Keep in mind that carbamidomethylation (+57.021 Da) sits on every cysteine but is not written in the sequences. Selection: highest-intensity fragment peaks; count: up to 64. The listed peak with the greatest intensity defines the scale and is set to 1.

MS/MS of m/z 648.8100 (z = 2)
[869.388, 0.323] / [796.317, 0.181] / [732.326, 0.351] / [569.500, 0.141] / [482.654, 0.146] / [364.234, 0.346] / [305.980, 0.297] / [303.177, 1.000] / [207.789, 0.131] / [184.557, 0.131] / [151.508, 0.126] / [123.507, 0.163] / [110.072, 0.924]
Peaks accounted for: y2 303.177, y7 796.317, b3 364.234, y7-CH4SO 732.326, y8-CH4SO 869.388, Imm-H 110.072
Possible sequences:
#1 IIHHSGSM[+15.9949]DQR | 0.90
Mods: oxidation on M8 | Calculated mass: 1295.6041 Da | Error: +1.1 ppm | Intensity explained: 73% | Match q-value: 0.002 | Order not fixed by the main ion series: I1-H3, S5-D9, Q10-R11

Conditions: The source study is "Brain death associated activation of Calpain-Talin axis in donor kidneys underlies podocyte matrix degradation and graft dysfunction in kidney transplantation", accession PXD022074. Species sampled: Homo sapiens. Sample details: run type: fraction series; material: kidney cortex biopsy, pooled; fraction: gel slice 09. Cleaved with trypsin. The data come from Q Exactive HF.